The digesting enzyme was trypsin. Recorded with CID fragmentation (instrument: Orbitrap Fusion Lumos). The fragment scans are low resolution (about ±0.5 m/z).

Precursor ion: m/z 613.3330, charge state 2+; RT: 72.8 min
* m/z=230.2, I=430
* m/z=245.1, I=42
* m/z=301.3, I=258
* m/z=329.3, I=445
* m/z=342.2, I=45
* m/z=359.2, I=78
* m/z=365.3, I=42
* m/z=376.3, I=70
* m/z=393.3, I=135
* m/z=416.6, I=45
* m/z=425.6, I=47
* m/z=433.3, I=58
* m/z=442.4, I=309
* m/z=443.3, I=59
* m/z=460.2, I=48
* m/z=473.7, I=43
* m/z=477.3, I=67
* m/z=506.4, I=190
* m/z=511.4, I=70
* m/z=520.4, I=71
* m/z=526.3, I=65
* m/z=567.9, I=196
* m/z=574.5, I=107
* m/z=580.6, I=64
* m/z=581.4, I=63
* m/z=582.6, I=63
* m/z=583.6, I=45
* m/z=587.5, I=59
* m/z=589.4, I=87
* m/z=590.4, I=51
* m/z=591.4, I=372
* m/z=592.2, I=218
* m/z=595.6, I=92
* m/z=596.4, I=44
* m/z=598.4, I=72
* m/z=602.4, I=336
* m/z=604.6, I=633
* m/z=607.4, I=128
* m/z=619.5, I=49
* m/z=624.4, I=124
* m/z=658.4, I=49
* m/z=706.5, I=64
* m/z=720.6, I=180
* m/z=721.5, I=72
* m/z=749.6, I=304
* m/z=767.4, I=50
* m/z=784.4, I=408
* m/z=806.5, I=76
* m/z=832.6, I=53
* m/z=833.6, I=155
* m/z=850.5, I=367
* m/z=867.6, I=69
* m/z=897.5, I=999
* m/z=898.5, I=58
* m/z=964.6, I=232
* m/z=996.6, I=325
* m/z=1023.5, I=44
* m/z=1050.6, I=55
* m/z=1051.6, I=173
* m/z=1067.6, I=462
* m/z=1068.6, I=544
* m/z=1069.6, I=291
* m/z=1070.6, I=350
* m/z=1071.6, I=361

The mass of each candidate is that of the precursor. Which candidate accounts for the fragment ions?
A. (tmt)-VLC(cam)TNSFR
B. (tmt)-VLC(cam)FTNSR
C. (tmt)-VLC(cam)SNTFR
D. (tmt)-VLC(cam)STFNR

B, peptide (tmt)-VLC(cam)FTNSR.

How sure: 99%
Peak annotations: 245.1 [y2-NH3], 301.3 [a1], 329.3 [b1], 359.2 [y3-NH3], 376.3 [y3], 442.4 [b2], 443.3 [b2 isotope], 460.2 [y4-NH3], 477.3 [y4], 574.5 [a3], 602.4 [b3], 604.6 [parent-H2O++], 607.4 [y5-NH3], 624.4 [y5], 749.6 [b4], 767.4 [y6-NH3], 784.4 [y6], 832.6 [b5-H2O], 850.5 [b5], 897.5 [y7], 898.5 [y7 isotope], 964.6 [b6], 1051.6 [b7]